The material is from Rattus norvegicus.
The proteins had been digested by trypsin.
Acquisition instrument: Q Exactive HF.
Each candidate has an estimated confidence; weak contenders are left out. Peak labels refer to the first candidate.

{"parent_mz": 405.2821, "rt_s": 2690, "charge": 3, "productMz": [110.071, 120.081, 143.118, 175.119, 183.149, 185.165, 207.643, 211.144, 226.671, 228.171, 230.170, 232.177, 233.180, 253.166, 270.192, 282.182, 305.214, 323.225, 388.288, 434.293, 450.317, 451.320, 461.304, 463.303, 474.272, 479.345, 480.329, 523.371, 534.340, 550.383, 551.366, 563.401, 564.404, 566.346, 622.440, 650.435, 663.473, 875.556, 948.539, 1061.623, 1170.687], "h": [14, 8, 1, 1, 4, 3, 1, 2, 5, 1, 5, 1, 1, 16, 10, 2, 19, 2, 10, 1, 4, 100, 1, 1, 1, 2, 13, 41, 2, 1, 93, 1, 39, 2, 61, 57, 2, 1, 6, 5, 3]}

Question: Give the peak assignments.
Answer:
m/z 451.320: y1 +K[+304.2071]
m/z 564.404: y2 +I
m/z 663.473: y3 +V
m/z 270.192: b2 +LR
m/z 480.329: b4 +PI
m/z 551.366: b5 +A
m/z 650.435: b6 +V
m/z 434.293: y1-NH3
m/z 253.166: b2-NH3
m/z 175.119: b3-H2O++
m/z 463.303: b4-NH3
m/z 534.340: b5-NH3
m/z 523.371: a5
m/z 622.440: a6
m/z 183.149: int. PI-CO
m/z 211.144: int. PI
m/z 282.182: int. PIA
m/z 305.214: tag ion

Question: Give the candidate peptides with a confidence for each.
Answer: LRPIAVIK[+304.2071], confident

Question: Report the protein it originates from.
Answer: RNA-splicing ligase RtcB homolog (Rtcb, Q6AYT3), residues 497 to 504.

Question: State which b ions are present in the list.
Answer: b2, b4, b5 and b6.

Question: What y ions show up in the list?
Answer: y1, y2 and y3.